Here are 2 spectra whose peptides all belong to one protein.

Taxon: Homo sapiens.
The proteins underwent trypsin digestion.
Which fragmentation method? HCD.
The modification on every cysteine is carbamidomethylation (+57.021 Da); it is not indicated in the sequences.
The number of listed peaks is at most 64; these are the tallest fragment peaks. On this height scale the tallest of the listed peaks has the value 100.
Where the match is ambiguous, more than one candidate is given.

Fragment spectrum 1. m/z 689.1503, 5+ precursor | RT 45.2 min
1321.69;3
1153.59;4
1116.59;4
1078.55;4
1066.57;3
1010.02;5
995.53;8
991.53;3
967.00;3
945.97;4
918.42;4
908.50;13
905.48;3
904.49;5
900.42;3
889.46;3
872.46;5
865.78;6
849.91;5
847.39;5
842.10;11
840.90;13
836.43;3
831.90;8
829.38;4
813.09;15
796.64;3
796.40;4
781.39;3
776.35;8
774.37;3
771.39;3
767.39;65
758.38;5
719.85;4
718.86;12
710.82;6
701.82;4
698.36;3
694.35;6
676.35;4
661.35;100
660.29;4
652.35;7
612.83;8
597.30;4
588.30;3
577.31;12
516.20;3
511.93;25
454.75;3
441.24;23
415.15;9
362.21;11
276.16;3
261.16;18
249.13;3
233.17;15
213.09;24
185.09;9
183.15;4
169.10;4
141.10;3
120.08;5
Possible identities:
#1 IFTPDSDAASPALHSTSPLPDPASASPLHREEK	near certain
Ions assigned:
120.08 imm. F
141.10 internal-PA-CO
169.10 internal-PA
185.09 internal-SP
213.09 internal-PD
233.17 a2+
249.13 internal-FT
261.16 b2+
276.16 y2+
362.21 b3+
415.15 internal-PDSD
441.24 y12+++
454.75 y7++
511.93 y14+++
577.31 y10++
612.83 y11++
652.35 y12-H2O++
661.35 y12++
698.36 y5+
718.86 y13++
758.38 y14-H2O++
767.39 y14++
776.35 b7+
813.09 y23+++
829.38 b8-H2O+
840.90 b17-H2O++
842.10 y24+++
847.39 b8+
849.91 b17++
865.78 y25+++
872.46 y16++
889.46 y26+++
900.42 b9-H2O+
908.50 y7+
918.42 b9+
945.97 b19-H2O++
995.53 y8+
1010.02 y19++
1066.57 y9+
1078.55 y20++
1321.69 y12+

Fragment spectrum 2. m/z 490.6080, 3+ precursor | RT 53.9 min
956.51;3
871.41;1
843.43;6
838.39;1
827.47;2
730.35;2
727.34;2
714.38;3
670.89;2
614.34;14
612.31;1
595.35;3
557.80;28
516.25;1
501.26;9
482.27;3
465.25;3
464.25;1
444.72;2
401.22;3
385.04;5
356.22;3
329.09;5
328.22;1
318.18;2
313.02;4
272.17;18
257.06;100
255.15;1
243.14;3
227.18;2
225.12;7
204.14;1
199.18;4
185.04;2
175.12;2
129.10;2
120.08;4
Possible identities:
#1 (ac)-SLIILTRDDEPR	near certain
Ions assigned:
175.12 y1+
225.12 b2-H2O+
243.14 b2+
255.15 y2-NH3+
272.17 y2+
328.22 a3+
356.22 b3+
401.22 y3+
444.72 y7++
501.26 y8++
516.25 y4+
557.80 y9++
614.34 y10++
670.89 y11++

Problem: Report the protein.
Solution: Down syndrome critical region protein 4 (DSCR4, P56555).

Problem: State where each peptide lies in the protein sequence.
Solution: SLIILTRDDEPR (2-13), IFTPDSDAASPALHSTSPLPDPASASPLHREEK (14-46).

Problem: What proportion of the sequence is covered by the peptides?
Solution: Of 118 residues, they cover 45 (38%).